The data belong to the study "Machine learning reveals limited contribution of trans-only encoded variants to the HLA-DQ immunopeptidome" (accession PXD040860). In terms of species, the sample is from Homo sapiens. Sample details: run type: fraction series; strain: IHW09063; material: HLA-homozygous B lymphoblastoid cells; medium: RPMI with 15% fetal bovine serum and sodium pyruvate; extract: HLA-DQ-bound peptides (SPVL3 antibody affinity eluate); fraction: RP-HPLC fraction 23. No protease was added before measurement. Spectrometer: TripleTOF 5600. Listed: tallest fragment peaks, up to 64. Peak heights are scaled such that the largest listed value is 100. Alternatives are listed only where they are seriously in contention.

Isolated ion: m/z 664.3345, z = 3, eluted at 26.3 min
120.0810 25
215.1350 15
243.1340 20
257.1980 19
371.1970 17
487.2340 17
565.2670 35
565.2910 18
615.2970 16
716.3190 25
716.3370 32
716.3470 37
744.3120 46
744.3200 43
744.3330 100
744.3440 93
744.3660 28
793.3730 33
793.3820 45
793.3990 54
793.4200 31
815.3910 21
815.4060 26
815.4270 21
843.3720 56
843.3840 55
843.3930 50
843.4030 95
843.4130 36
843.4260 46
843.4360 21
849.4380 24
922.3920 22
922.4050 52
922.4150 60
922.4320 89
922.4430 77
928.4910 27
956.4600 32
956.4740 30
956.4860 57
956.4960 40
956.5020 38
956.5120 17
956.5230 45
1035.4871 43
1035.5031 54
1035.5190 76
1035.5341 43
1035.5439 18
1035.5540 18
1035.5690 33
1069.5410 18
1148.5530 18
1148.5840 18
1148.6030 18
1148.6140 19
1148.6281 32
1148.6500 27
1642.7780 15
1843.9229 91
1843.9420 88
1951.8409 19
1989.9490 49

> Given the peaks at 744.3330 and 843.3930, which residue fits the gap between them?
The gap comes to 99.0600. The residue that fits is valine (V), residue mass 99.0684.

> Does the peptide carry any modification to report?
No, none to report.

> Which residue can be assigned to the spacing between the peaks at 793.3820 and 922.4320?
Spacing 129.0500 -> glutamate (E), residue mass 129.0426.

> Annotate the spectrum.
y4 (565.2670) | y6 +EV (793.3820) | y7 +E (922.4320) | y8 +L (1035.5031) | y9 +I (1148.6030) | b4 (487.2340) | b5 +Q (615.2970) | b6 +E (744.3330) | b7 +V (843.3930) | b8 +I (956.4740) | b9 +L (1069.5410) | b14²⁺ (849.4380) | y12-NH3²⁺ (744.3660) | a6 (716.3370) | a7 (815.4060) | a8 (928.4910) | Imm-F (120.0810)

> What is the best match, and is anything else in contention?
SRENQEVILEEVRDFQ
P(correct): 99%